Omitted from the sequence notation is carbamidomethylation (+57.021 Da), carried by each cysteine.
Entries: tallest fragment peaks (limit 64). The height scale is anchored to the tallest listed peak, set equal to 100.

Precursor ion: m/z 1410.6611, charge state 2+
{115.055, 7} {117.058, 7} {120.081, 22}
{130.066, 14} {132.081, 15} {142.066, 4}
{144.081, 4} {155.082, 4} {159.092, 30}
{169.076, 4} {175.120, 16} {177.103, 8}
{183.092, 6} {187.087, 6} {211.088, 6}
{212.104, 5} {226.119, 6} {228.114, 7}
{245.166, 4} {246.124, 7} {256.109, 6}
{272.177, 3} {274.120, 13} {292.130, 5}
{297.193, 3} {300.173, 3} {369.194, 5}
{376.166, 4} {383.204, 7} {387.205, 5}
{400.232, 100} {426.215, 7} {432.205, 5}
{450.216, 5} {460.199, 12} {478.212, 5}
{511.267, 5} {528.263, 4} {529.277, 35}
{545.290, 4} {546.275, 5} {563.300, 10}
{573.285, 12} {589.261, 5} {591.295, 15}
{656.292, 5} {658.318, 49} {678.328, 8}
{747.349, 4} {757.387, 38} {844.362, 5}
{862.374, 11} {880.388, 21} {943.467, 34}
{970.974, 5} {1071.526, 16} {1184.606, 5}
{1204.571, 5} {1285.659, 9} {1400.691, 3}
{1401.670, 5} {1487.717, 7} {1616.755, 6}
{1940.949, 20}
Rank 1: GFSWLSSDPGGLESDTLQWVEEPQR
Chance of being right: 0.99
Mods: none; Elemental formula: C125H182N32O43; Intensity explained: 81%; Bond coverage: 17 of 24; Species: Homo sapiens; Order not shown by the fragments: G1-S3, S7-D8, P9-L12, P23-Q24
Explained peaks:
- 175.120: y1+
- 400.232: y3+
- 529.277: y4+
- 658.318: y5+
- 757.387: y6+
- 943.467: y7+
- 1071.526: y8+
- 1184.606: y9+
- 1285.659: y10+
- 1400.691: y11+
- 1487.717: y12+
- 1616.755: y13+
- 1940.949: y17+
- 970.974: y17++
- 292.130: b3+
- 478.212: b4+
- 591.295: b5+
- 678.328: b6+
- 880.388: b8+
- 1204.571: b12+
- 383.204: y3-NH3+
- 511.267: y4-H2O+
- 187.087: b2-H2O+
- 274.120: b3-H2O+
- 460.199: b4-H2O+
- 573.285: b5-H2O+
- 747.349: b7-H2O+
- 862.374: b8-H2O+
- 177.103: a2+
- 450.216: a4+
- 563.300: a5+
- 1401.670: parent-H2O++
- 155.082: int PG
- 212.104: int PGG
- 226.119: int PQ
- 272.177: int WL-CO
- 300.173: int WL
- 369.194: int SWL-H2O
- 387.205: int SWL
- 120.081: Imm-F
- 159.092: Imm-W

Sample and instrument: Source organism: Homo sapiens. The protein sample was treated with trypsin for digestion. MS/MS fragmentation: HCD.